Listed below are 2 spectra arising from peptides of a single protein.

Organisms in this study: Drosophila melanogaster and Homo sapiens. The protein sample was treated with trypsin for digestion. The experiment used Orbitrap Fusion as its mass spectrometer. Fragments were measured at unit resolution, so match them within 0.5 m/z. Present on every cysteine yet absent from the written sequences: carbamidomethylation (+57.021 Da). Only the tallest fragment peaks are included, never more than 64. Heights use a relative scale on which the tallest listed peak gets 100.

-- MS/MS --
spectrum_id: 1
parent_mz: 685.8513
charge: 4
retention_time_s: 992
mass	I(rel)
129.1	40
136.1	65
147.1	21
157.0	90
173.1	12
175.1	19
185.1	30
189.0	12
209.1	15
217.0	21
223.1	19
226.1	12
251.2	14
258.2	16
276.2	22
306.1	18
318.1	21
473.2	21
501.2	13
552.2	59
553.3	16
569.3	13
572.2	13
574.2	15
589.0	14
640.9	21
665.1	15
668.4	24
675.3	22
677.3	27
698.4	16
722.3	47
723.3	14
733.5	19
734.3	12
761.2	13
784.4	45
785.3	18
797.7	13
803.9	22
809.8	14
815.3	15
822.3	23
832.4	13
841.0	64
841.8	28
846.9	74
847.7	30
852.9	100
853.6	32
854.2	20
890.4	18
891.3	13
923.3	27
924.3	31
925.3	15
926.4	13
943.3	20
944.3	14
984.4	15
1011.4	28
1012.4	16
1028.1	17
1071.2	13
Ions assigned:
- y23³⁺, 852.9
- a2, 157.0
- y15²⁺, 841.0
- y14²⁺, 784.4
- y1-H2O, 129.1
- b2, 185.1
- b6-H2O, 668.4
- b19³⁺, 675.3
- y2, 276.2
- y11²⁺, 640.9
- y1, 147.1
- y19²⁺, 1028.1
- y2-H2O, 258.2
- y12²⁺, 698.4
- y7, 815.3
- y18²⁺, 984.4
First choice: AIEEDKSSTVLTADHAKEPETVLEK
Certainty: confident, 99%
Lower-ranked matches: n/a

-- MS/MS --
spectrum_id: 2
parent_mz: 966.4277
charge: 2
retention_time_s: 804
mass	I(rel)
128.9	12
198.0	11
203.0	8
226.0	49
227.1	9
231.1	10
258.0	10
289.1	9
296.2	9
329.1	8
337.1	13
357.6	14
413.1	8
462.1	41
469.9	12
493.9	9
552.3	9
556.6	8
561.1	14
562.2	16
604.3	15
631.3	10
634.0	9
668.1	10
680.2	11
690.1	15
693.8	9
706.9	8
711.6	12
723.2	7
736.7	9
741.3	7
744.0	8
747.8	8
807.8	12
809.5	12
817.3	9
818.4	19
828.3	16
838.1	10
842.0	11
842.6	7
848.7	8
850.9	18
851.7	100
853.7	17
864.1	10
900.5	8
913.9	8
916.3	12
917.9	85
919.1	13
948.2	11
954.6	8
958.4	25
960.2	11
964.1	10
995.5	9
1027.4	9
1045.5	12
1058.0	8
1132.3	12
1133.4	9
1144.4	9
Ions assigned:
- y17²⁺, 851.7
- y4, 462.1
- y7, 818.4
- y6, 690.1
- y5, 561.1
- y11, 1132.3
- y1-H2O, 128.9
- y12²⁺, 631.3
- y2-H2O, 258.0
- y11 isotope, 1133.4
- a2, 203.0
First choice: TEPQSGAEGDAAQEVGEEK
Certainty: confident, 99%
Lower-ranked matches: n/a

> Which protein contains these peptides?
Kismet, isoform C (kis, B7Z002, Drosophila melanogaster).